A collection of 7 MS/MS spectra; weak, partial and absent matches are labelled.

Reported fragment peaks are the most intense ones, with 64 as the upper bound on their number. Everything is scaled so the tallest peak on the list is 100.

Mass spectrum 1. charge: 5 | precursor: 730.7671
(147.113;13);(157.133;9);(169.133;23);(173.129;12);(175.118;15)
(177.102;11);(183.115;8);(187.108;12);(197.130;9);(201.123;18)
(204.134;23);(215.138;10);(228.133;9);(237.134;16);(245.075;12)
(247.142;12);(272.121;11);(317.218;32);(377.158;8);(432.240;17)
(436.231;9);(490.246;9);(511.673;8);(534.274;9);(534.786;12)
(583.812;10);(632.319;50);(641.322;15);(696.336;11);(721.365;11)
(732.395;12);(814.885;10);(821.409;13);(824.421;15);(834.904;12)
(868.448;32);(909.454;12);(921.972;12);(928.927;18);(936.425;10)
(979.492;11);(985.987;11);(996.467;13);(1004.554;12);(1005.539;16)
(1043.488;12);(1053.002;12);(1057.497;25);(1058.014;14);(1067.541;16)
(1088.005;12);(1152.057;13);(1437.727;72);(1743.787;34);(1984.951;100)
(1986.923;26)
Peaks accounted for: 147.11 [y1], 169.13 [int PV-CO], 187.11 [y2-NH3], 197.13 [int PV], 204.13 [y2], 215.14 [int LT], 228.13 [int VGA], 237.13 [int HV], 245.08 [int ED], 272.12 [int GVD], 317.22 [y3], 432.24 [y4], 436.23 [int VAQH], 490.25 [y9-NH3++], 534.27 [y10++], 583.81 [y11++], 632.32 [y6], 641.32 [y12++], 824.42 [y16-H2O++], 868.45 [y8], 936.43 [y18-H2O++], 979.49 [y9-NH3], 1004.55 [b10], 1043.49 [y20-H2O++], 1057.50 [b21++], 1067.54 [y10], 1088.01 [y21++], 1152.06 [y23++], 1437.73 [y14], 1984.95 [b20]
Match: KLDALTTGFGFPVGAATLADEVGVDVAQHVAEDLGK and a calcium ion in place of two protons (+37.947 Da), position not fixed by the fragments 40%; something else 60%
Neutral mass: 3648.799 Da

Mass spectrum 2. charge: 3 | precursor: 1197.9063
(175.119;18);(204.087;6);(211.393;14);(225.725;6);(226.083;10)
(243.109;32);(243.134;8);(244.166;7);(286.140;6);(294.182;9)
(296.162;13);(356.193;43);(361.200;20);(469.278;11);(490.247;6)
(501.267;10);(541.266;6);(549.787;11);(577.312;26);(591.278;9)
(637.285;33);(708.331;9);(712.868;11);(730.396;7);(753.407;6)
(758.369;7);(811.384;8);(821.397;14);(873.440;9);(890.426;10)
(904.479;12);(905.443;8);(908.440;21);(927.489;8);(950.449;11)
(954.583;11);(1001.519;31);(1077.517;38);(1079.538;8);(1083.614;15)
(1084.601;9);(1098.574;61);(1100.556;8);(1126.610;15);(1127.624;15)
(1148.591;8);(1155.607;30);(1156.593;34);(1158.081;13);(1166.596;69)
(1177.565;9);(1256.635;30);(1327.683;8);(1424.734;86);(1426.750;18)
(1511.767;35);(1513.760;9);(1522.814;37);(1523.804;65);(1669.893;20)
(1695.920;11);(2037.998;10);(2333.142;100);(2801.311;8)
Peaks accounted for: 175.12 [y1], 286.14 [b3], 296.16 [int PPT], 361.20 [y2], 490.25 [y3], 501.27 [y8++], 541.27 [y9-NH3++], 549.79 [y9++], 637.29 [int PPTPED], 712.87 [y13++], 904.48 [y7], 1001.52 [y8], 1098.57 [y9], 1155.61 [y10], 1158.08 [y22-NH3++], 1166.60 [y22++], 1256.64 [y11], 1327.68 [y12], 1424.73 [y13], 1511.77 [y14], 1513.76 [y28-H2O++]
Match: DAVM[Oxidation]DLSFAYMPPTPEDALSPATGPPPFGLEWR 50%; DAVMDLSFAYM[Oxidation]PPTPEDALSPATGPPPFGLEWR 40%
Same sequence; the site is what is uncertain.
Neutral mass: 3590.697 Da

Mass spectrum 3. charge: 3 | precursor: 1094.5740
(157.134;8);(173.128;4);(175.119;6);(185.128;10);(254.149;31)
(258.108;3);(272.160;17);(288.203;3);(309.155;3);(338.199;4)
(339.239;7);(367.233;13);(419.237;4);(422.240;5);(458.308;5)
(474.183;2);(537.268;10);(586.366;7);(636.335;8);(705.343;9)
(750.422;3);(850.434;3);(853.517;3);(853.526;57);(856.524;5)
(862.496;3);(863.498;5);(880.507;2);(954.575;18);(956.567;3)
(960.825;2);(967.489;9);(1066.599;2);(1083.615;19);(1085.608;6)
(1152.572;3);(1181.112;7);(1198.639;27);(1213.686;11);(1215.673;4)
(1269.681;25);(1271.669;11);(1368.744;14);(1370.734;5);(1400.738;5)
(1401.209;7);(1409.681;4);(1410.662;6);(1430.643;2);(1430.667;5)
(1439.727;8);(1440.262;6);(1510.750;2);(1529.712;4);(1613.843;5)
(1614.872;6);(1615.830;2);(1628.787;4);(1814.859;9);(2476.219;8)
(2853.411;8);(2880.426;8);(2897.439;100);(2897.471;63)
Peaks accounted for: 157.13 [a2], 175.12 [y1], 185.13 [b2], 254.15 [b3-H2O], 258.11 [int QE], 272.16 [b3], 288.20 [y2], 309.16 [int PPN], 367.23 [b4-H2O], 422.24 [int IPPN], 458.31 [y4], 537.27 [int PPNID], 586.37 [y5], 636.34 [int PPNIDV], 853.53 [y8], 954.58 [y9], 1066.60 [y10-NH3], 1083.62 [y10], 1181.11 [y21++], 1198.64 [y11], 1269.68 [y12], 1368.74 [y13], 2476.22 [y22], 2880.43 [y26-NH3], 2897.47 [y26]
Match: ALSIPPNIDVLLC[Carbamidomethyl]EQEVVADETPAVQAVLR plus a sodium ion in place of a proton (+21.982 Da), site not determined 90%
Neutral mass: 3280.700 Da

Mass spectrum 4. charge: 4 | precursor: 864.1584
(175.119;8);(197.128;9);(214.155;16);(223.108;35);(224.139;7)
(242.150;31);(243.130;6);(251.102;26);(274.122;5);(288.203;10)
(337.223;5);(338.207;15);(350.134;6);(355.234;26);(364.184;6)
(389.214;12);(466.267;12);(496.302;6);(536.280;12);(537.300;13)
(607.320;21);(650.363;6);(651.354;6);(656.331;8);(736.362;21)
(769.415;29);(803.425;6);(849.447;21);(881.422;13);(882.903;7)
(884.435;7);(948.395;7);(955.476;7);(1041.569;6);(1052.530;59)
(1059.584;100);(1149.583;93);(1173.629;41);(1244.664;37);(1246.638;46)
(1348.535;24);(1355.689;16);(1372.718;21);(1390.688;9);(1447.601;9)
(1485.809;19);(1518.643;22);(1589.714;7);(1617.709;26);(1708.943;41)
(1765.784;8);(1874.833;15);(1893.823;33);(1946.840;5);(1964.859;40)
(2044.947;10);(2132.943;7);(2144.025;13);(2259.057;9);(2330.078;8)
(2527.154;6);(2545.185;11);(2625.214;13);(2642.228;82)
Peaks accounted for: 175.12 [y1], 197.13 [int VP], 223.11 [a2], 251.10 [b2], 274.12 [int LC[Carbamidomethyl]], 288.20 [y2], 350.13 [int EGY], 364.18 [b3], 496.30 [y4], 656.33 [y5], 769.42 [y6], 881.42 [y25+++], 884.44 [y7], 955.48 [y8], 1052.53 [y9], 1149.58 [y10], 1246.64 [y11], 1390.69 [y13], 1874.83 [y17], 1893.82 [b17], 1946.84 [b18-H2O], 1964.86 [b18], 2044.95 [y19], 2132.94 [b20-H2O], 2144.03 [y20], 2259.06 [y21], 2330.08 [y22], 2527.15 [y24-H2O], 2545.19 [y24], 2625.21 [y25-NH3], 2642.23 [y25]
Match: SYIEGYVPSQADVAVFEAVSGPPPADLC[Carbamidomethyl]HALR and a calcium ion in place of two protons (+37.947 Da), position not fixed by the fragments 90%
Protein's organism: Cricetulus griseus; Neutral mass: 3452.604 Da

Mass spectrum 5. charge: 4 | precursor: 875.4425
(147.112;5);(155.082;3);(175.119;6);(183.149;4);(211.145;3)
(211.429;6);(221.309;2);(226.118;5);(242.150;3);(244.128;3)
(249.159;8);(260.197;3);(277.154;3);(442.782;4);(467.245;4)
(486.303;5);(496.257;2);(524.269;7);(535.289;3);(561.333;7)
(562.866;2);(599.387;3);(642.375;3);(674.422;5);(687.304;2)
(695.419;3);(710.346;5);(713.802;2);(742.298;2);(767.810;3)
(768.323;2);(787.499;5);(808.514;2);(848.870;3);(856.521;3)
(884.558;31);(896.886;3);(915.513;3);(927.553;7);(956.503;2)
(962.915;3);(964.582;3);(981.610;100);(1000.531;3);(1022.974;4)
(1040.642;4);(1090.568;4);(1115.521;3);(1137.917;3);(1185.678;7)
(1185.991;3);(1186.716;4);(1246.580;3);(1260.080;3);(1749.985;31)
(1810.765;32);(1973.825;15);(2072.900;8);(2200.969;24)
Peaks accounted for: 155.08 [int GP], 175.12 [y1], 183.15 [int PL-CO], 211.15 [int PL], 242.15 [int QI], 249.16 [a2], 277.15 [b2], 442.78 [y8++], 561.33 [y5], 674.42 [y6], 787.50 [y7], 884.56 [y8], 964.58 [y9-NH3], 981.61 [y9], 1185.68 [y11], 1810.77 [b18], 1973.83 [b19], 2072.90 [b20], 2200.97 [b21]
Match: LYAEGAIGPSTNESPGIDYVQIGFPPLLSIVSR, carrying a calcium ion in place of two protons (+37.947 Da) at an undetermined site 40%; something else 60%
Neutral mass: 3497.741 Da

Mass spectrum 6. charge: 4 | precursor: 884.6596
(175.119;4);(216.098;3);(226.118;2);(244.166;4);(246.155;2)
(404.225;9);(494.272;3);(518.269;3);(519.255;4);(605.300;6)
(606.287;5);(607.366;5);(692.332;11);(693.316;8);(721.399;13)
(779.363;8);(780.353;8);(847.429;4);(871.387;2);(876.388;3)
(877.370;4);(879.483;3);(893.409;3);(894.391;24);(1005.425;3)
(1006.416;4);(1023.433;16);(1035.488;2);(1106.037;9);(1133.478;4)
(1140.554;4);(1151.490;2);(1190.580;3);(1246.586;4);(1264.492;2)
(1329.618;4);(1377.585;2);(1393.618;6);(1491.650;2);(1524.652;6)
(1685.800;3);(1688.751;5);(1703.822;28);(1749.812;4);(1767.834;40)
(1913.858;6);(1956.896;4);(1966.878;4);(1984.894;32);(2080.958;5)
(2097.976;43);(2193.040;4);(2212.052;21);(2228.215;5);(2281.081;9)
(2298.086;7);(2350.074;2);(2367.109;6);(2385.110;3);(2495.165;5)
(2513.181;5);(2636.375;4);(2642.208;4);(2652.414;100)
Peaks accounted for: 175.12 [y1], 216.10 [int SQ], 226.12 [b3-H2O], 246.16 [y2], 404.23 [y4], 494.27 [b5], 518.27 [y5], 605.30 [y6], 692.33 [y7], 721.40 [b7], 779.36 [y8], 876.39 [y9-H2O], 877.37 [y9-NH3], 893.41 [b16++], 894.39 [y9], 1005.43 [y10-H2O], 1006.42 [y10-NH3], 1023.43 [y10], 1106.04 [b20++], 1133.48 [y11-H2O], 1140.55 [b21-H2O++], 1151.49 [y11], 1190.58 [b11], 1688.75 [b15], 1913.86 [b17], 1956.90 [a18], 1966.88 [b18-H2O], 1984.89 [b18], 2080.96 [b19-NH3], 2097.98 [b19], 2193.04 [b20-H2O], 2281.08 [b21-NH3], 2298.09 [b21], 2367.11 [b22-H2O], 2385.11 [b22], 2495.17 [b23-H2O], 2513.18 [b23], 2642.21 [b24]
Match: GVSIHLNPQEDSC[Carbamidomethyl]NHPQALLSSQEN[Deamidated]SSSNSAAR 65%; GVSIHLNPQEDSC[Carbamidomethyl]NHPQALLSSQENSSSN[Deamidated]SAAR 30%
Same sequence; the site is what is uncertain.
Protein's organism: Cricetulus griseus; Neutral mass: 3534.609 Da

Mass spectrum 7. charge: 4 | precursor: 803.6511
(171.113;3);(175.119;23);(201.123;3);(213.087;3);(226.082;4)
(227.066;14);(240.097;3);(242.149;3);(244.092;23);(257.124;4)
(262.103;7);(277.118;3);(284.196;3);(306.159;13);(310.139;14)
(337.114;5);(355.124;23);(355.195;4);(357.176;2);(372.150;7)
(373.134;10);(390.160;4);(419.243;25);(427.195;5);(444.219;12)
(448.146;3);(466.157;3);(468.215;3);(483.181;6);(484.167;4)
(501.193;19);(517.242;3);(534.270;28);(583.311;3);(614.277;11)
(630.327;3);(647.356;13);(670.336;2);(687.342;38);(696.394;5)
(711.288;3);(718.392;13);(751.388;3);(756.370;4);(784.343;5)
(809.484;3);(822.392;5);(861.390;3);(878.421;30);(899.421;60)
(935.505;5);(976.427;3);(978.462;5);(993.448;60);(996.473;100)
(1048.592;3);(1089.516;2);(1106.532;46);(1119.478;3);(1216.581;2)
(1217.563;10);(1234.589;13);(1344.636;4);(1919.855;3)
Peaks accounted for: 171.11 [b2], 175.12 [y1], 284.20 [b3], 310.14 [int PPN[Deamidated]], 355.20 [int PEK], 427.20 [y4-NH3], 444.22 [y4], 583.31 [int PEKVE], 687.34 [y7], 696.39 [int PEKVEI], 899.42 [y9], 978.46 [y10-H2O], 996.47 [y10]
Match: GILSQAMVMC[Carbamidomethyl]ASSPEKVEILAPPN[Deamidated]GSVPGDR 90%
Elemental formula: C136H227N37O46S3; Error: +0.9 ppm; Matched intensity: 37%; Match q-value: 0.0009; Neutral mass: 3210.575 Da

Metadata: Organism of origin: Cricetulus griseus. The study asks why mutant Chinese hamster ovary cells (CHO-MG) take up less polyamine and resist the polyamine synthesis inhibitor MGBG. Label-free membrane proteomics compared four biological replicates each of wild-type CHO and CHO-MG cells, alongside genome sequencing and knockdown or complementation of ATP13A3. Cleavage enzyme: trypsin. Acquired on Q Exactive HF. Fragments with a clear isotope pattern were recalculated as singly charged ions.